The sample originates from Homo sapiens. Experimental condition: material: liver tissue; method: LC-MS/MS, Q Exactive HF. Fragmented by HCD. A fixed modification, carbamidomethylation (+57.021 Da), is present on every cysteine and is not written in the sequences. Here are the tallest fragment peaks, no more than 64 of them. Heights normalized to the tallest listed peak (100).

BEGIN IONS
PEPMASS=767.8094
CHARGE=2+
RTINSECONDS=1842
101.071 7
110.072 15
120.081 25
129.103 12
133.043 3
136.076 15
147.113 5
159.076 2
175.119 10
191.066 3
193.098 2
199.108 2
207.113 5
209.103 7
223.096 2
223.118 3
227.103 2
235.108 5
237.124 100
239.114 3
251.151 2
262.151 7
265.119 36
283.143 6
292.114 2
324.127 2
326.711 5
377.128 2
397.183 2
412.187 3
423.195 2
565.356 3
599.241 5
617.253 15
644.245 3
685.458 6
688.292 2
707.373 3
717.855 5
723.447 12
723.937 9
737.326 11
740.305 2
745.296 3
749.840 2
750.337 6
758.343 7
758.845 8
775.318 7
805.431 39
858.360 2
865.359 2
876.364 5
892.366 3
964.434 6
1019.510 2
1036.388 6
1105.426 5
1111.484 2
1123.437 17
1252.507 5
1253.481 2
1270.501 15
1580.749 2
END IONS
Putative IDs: {"TYFSCTSAHTSTGD": "99%"}
Modifications: only the fixed ones | Theoretical neutral mass: 1533.6042 Da | Explained intensity: 58% | Protein match: Succinate dehydrogenase [ubiquinone] flavoprotein subunit, mitochondrial (SDHA, P31040) | Residues: 262-275
Fragment assignments:
- a2, 237.12
- b2, 265.12
- imm. F, 120.08
- y11, 1123.44
- imm. H, 110.07
- y6, 617.25
- imm. Y, 136.08
- y12, 1270.50
- AH internal, 209.10
- y8, 775.32
- y6-H2O, 599.24
- FS-CO internal, 207.11
- y11-H2O, 1105.43
- FS internal, 235.11
- y9, 876.36
- y2, 191.07
- imm. C(cam), 133.04
- HT internal, 239.11
- b3, 412.19
- y3, 292.11
- TSAH internal, 397.18
- y7, 688.29
- y9-H2O, 858.36
- SA internal, 159.08